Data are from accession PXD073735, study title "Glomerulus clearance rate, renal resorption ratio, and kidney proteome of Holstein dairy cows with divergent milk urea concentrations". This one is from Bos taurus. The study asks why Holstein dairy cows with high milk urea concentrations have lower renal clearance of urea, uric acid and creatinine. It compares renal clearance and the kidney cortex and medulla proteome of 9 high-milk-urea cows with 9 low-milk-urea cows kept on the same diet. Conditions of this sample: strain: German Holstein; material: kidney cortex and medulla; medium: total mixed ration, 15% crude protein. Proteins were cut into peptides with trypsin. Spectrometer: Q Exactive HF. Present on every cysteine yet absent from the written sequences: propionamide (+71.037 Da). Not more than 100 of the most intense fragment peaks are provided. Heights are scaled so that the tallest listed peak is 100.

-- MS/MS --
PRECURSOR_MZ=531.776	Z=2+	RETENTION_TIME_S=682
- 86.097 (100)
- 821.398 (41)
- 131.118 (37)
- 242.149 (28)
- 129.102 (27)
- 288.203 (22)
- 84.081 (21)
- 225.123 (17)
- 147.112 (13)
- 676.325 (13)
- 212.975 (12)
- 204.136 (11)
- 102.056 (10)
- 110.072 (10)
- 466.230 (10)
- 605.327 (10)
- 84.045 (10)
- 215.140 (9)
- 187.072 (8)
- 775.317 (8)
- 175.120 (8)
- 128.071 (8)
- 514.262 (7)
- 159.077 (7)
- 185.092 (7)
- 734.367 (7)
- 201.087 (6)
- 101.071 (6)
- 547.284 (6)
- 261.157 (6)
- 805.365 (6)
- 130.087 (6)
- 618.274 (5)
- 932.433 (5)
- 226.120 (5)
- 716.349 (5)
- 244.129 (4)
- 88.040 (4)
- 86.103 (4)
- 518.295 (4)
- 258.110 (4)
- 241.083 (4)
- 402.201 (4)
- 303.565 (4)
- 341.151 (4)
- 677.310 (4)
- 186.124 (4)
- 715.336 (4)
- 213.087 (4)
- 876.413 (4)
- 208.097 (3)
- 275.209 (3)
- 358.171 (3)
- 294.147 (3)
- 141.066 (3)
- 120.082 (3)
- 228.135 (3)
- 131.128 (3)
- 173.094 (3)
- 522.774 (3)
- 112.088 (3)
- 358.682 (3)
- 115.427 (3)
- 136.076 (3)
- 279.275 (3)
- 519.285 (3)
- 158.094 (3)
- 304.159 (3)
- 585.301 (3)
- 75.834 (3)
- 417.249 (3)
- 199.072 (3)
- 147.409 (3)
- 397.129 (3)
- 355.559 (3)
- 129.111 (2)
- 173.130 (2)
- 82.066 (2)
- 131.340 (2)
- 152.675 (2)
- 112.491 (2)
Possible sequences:
* LQSESTNVGK, 0.99
PTMs: none
Calculated mass: 1061.5353 Da
Bonds covered: 7 of 9
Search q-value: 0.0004
Annotated peaks:
m/z 147.11: y1
m/z 204.14: y2
m/z 417.25: y4
m/z 518.30: y5
m/z 605.33: y6
m/z 734.37: y7
m/z 821.40: y8
m/z 242.15: b2
m/z 129.10: y1-H2O
m/z 130.09: y1-NH3
m/z 186.12: y2-H2O
m/z 716.35: y7-H2O
m/z 358.68: y7-H2O^2
m/z 402.20: y8-H2O^2
m/z 932.43: y9-NH3
m/z 466.23: y9-H2O^2
m/z 225.12: b2-NH3
m/z 522.77: p-H2O^2
m/z 84.05: immonium E-H2O
m/z 84.08: immonium K-NH3
m/z 86.10: immonium L/I
m/z 101.07: immonium Q
m/z 102.06: immonium E
Probable second peptide in the scan: ADAEEEAATR [z=2] - y1 175.12, b2 187.07, b3 258.11, y5 547.28, y6 676.33, y7 805.37, y8 876.41